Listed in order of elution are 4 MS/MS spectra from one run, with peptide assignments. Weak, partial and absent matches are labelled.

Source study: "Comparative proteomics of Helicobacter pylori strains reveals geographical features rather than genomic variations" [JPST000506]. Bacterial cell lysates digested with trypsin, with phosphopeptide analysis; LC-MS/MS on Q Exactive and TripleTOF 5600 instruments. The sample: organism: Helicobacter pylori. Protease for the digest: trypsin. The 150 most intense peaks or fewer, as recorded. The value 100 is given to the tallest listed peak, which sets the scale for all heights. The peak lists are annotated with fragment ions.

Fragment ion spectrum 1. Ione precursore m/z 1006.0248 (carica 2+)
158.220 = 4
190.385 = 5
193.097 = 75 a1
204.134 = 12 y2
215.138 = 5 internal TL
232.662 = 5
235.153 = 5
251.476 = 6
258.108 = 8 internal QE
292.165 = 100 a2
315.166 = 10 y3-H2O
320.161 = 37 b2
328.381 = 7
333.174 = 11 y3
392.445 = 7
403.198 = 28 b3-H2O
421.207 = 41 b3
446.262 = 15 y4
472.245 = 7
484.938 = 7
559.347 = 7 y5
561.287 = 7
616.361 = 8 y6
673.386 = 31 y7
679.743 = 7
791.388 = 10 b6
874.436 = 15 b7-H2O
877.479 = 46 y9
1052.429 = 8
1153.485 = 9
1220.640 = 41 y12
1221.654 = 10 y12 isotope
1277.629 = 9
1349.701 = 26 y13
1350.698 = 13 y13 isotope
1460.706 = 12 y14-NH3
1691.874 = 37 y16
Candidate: (cam)-YVTLQETLEGFGGILEGK
ID confidence: likely
Competing matches: none close

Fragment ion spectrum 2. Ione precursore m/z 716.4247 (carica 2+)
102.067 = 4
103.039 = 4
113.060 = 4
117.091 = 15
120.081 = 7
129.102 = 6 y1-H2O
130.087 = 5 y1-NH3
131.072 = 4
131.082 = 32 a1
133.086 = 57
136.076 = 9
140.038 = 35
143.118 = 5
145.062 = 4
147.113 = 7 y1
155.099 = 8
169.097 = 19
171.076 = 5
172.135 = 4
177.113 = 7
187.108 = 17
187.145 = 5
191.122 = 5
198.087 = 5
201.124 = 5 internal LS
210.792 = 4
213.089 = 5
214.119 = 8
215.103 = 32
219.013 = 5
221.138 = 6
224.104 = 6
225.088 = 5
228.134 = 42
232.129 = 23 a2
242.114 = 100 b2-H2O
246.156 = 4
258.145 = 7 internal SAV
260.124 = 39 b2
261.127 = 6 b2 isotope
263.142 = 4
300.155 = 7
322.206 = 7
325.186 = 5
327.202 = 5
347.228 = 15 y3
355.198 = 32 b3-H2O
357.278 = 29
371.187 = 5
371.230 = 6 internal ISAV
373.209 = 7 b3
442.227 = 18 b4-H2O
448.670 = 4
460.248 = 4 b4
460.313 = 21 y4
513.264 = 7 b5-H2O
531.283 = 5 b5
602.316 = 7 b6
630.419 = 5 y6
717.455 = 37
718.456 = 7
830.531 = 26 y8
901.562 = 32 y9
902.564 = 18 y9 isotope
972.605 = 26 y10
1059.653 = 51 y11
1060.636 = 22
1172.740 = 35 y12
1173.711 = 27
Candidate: (cam)-TTLSAAISAVLSLK
ID confidence: likely
Competing matches: none close

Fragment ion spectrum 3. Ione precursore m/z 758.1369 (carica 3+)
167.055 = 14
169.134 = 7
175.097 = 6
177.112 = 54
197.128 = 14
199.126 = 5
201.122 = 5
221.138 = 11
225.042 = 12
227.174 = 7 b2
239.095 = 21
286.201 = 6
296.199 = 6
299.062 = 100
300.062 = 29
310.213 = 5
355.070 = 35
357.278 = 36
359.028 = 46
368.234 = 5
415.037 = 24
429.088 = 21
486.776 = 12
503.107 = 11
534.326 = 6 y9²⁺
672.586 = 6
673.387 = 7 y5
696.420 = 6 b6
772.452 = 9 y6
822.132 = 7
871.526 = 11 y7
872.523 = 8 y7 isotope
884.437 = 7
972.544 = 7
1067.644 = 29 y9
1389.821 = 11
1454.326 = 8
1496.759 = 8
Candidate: IIEVLQISPIVPVVVIE(cam)NIK
ID confidence: unlikely
Competing matches: IIEVLQISPIVPVVVIENIK(cam) - unlikely

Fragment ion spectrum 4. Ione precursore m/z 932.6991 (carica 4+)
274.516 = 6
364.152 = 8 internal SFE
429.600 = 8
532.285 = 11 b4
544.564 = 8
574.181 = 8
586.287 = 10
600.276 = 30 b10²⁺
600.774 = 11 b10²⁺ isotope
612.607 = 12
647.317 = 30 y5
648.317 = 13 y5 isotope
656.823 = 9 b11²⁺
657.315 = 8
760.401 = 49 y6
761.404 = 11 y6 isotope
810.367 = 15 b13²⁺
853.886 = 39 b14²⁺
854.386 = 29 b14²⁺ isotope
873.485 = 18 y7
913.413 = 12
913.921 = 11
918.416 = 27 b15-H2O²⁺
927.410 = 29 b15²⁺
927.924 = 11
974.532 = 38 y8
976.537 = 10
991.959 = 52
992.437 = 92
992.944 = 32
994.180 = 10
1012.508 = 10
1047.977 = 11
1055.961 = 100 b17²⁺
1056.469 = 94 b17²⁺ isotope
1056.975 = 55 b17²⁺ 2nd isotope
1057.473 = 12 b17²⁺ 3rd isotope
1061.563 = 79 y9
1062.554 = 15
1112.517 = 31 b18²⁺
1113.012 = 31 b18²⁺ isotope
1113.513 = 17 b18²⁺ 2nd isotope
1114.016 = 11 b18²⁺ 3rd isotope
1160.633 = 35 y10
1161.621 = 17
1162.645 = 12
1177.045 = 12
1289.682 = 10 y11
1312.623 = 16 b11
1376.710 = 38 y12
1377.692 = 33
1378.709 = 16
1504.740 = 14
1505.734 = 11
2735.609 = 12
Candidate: VREFTQDDAHIFC(cam)SFEQIQSEVSTILDFTHK
ID confidence: likely
Competing matches: none close